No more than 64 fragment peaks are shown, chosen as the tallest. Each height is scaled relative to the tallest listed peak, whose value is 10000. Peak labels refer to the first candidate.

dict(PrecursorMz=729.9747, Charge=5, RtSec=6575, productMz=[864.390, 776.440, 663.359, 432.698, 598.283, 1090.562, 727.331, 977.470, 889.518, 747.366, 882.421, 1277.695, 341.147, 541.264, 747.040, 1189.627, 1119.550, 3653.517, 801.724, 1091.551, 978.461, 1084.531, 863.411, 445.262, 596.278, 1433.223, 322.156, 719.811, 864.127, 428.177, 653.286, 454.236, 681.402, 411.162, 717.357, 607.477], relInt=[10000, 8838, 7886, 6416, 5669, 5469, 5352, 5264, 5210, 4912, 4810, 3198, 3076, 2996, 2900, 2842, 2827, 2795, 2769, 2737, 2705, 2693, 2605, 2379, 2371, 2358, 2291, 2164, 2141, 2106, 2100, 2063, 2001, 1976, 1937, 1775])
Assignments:
598.28 y4
727.33 y5
864.39 y6
432.70 y6^2
977.47 y7
1090.56 y8
1189.63 y9
1119.55 y19^2
663.36 b6
776.44 b7
889.52 b8
445.26 b8^2
341.15 int PNE
411.16 int TGHD
428.18 int SPNE
Candidates, best first:
  K[Label:13C(6)15N(2)]VSPNELILGWYATGHDITEHSVLIHEYYSR[Label:13C(6)15N(4)]: 0.90
Modified residues: a heavy SILAC label on K1 and a heavy SILAC label on R31 | Elemental formula: C154[13C]12H247N37[15N]6O49 | Explained intensity: 57% | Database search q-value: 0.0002 | Neutral mass: 3644.837 Da | Order taken from the database: K1-E6, L9-Y12, A13-S22, Y28-R31

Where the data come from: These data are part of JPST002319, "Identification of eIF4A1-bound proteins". organism=Homo sapiens. Sample conditions: strain: HEK293; material: cells; extract: streptavidin pulldown; silac mix: light naive cells vs heavy SBP-tagged eIF4A1-expressing cells. The sample was digested using trypsin. The mass spectrometer used for acquisition was Q Exactive.